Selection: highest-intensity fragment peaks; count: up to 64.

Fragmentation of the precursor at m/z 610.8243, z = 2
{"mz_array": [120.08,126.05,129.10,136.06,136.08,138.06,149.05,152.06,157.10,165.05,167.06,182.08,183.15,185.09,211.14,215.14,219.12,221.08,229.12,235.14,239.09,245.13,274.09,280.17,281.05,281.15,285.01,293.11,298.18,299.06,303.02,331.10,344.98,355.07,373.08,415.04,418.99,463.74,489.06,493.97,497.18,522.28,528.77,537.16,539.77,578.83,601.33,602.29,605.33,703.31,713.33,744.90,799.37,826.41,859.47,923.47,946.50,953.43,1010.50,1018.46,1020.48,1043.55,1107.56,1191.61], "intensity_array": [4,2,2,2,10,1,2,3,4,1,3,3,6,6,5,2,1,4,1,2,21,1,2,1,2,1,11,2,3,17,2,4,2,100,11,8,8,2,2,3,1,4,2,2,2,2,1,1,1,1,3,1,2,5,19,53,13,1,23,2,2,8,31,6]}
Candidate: IPSPLERM[+15.9949]VY - 0.99
Calculated monoisotopic mass: 1219.6271 Da
Error: +5.7 ppm
Share of listed intensity explained: 41%
From protein: Oxysterol-binding protein-related protein 3 (OSBPL3, Q9H4L5)
Position in protein: 575-584
Observed mass: 1219.634 Da
Marked peaks:
- 923.47: y7
- 1107.56: y9
- 1010.50: y8
- 859.47: y7-CH4SO
- 946.50: y8-CH4SO
- 136.08: imm. Y
- 1043.55: y9-CH4SO
- 183.15: a2
- 211.14: b2
- 826.41: y6
- 713.33: y5
- 182.08: y1
- 298.18: b3
- 578.83: prec-CH4SO++
- 281.15: y2
- 280.17: b3-H2O

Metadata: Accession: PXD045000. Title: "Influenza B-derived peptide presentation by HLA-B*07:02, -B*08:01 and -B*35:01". Source species: Homo sapiens. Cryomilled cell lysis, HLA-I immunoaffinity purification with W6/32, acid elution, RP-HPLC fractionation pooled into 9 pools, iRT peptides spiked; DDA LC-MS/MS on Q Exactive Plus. Recorded for this sample: strain: C1R.B*35:01; material: B-lymphoblastoid cells; genotype: transfected with HLA-B*35:01; treatment: uninfected; extract: HLA class I peptides immunopurified with W6/32 antibody; fraction: pool 6. Digestion: none; peptides measured without protease treatment.